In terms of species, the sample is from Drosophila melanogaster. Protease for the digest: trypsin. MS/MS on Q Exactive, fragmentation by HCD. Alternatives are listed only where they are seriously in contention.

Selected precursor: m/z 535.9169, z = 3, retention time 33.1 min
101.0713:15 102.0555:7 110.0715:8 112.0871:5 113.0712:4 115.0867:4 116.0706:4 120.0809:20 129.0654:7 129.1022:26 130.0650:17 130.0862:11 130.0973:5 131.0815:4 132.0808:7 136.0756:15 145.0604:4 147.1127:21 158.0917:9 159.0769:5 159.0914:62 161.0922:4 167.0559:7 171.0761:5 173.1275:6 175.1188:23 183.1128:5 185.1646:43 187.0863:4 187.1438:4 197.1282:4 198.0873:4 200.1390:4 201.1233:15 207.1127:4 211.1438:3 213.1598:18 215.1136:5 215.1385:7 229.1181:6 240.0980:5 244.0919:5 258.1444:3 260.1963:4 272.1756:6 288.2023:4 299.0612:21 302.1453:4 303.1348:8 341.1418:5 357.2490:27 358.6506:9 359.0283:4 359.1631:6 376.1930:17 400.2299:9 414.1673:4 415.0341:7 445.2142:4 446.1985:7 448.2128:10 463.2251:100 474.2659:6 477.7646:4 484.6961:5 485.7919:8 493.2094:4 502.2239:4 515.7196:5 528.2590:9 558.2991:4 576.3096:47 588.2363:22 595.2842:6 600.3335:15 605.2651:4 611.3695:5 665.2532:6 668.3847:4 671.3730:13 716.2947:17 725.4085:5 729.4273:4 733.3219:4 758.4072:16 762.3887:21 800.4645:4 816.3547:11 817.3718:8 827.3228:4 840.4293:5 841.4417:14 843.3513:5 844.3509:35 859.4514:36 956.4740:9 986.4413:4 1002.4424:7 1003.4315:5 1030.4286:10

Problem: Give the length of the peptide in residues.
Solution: It contains 14 residues.

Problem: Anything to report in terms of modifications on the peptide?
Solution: No, none.

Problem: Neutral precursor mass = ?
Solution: M = (m/z − 1.00728) × 3 = 1604.729 Da.

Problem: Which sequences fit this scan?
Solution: SDRNDQQWISGSGR
Match probability: 0.99

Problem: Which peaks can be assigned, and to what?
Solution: 101.07: Q immonium, 112.09: R-NH3 immonium, 158.09: y1-NH3, 159.09: W immonium, 175.12: y1, 215.11: y2-NH3, 258.14: ISG internal, 302.15: y3-NH3, 358.65: b6 2+, 359.16: b3, 376.19: y4, 414.17: b7-NH3 2+, 445.21: y5-H2O, 446.20: y5-NH3, 463.23: y5, 515.72: b8 2+, 558.30: y6-H2O, 576.31: y6, 588.24: b5, 716.29: b6, 762.39: y7, 816.35: a7, 827.32: b7-NH3, 844.35: b7, 1002.44: a8, 1030.43: b8

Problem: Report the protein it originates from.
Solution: SD08037p (CG5913, Q960C1), residues 394 to 407 (other genes whose proteins hold it: 1).

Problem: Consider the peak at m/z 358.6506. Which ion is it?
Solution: m/z 358.6506: b6 2+, the first 6 residues (SDRNDQ), charge 2+.

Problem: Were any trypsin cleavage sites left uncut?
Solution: After R3; 1 in total.